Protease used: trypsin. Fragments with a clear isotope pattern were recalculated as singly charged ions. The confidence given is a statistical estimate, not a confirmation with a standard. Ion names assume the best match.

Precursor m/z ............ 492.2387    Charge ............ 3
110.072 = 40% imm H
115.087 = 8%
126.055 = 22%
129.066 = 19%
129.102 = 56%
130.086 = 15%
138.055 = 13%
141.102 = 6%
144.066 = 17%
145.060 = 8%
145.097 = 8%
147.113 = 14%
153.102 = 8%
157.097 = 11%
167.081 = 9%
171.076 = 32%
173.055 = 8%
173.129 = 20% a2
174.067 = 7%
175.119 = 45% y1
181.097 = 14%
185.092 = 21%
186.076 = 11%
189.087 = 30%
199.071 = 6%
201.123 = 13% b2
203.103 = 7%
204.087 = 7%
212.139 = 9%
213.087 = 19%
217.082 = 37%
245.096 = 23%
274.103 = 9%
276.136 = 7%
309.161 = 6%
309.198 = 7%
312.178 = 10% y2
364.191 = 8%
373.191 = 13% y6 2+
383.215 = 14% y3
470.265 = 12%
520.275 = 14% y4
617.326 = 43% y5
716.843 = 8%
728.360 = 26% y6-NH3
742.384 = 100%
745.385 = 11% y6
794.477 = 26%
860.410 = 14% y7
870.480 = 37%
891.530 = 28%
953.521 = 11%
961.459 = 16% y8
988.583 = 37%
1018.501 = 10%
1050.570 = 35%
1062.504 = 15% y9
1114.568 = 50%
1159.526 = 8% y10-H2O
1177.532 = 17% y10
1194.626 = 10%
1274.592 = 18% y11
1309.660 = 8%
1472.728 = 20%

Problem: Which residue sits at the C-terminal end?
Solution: Arginine, symbol R.

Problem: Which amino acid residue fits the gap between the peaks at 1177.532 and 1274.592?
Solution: With a residue mass of 97.053, proline (P) matches the gap of 97.060.

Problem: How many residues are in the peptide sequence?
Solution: Length: 13 residues.

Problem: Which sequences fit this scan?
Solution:
  LSPDTTDQPHAHR (90%)
Likely co-fragmented peptide: TDGSPM[Oxidation]KPNQVER [z=3] - b2 217.082, b3 274.103, y6 742.384, y7 870.480, y9 1114.568